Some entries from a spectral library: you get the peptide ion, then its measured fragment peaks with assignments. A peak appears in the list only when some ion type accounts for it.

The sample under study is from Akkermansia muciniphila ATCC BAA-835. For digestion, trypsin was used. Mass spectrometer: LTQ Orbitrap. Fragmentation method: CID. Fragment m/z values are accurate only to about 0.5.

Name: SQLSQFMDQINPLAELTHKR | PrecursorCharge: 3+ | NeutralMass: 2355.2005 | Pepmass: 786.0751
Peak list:
mz 329.07 intensity 99 = b3
mz 589.84 intensity 98 = y10++ or b10++
mz 646.53 intensity 274 = y11++
mz 710.69 intensity 47 = y12++
mz 759.38 intensity 135 = y13-NH3++ or y13-H2O++
mz 767.70 intensity 332 = y13++
mz 833.68 intensity 421 = y14++
mz 907.07 intensity 872 = y15++
mz 920.47 intensity 38 = b8-NH3
mz 971.07 intensity 188 = y16++
mz 1014.50 intensity 999 = y17++
mz 1065.57 intensity 50 = b9
mz 1071.12 intensity 490 = y18++
Certainty: 99%

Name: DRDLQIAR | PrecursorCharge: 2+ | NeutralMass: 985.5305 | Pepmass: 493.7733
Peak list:
mz 175.06 intensity 76 = y1
mz 255.15 intensity 43 = b2-NH3
mz 272.18 intensity 30 = b2
mz 387.18 intensity 101 = b3
mz 436.44 intensity 999 = y7++
mz 600.40 intensity 87 = y5
mz 601.46 intensity 13 = y5 isotope
mz 628.30 intensity 63 = b5
mz 629.43 intensity 16 = b5 isotope
mz 697.48 intensity 41 = y6-H2O
mz 713.37 intensity 22 = a6
mz 715.38 intensity 72 = y6
mz 716.36 intensity 14 = y6 isotope
mz 741.39 intensity 96 = b6
mz 742.32 intensity 15 = b6 isotope
mz 784.43 intensity 27 = a7
mz 812.23 intensity 199 = b7
mz 813.38 intensity 38 = b7 isotope
Certainty: 99%

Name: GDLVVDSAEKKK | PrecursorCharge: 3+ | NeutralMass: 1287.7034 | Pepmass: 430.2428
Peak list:
mz 172.92 intensity 45 = b2
mz 286.01 intensity 37 = b3
mz 345.92 intensity 28 = y6++
mz 366.97 intensity 197 = b4-H2O or y10-H2O+++
mz 373.01 intensity 137 = y10+++
mz 384.98 intensity 116 = b4
mz 452.84 intensity 999 = y8++
mz 493.35 intensity 34 = y9-H2O++
mz 502.42 intensity 602 = y9++
mz 559.04 intensity 578 = y10++
Certainty: 99%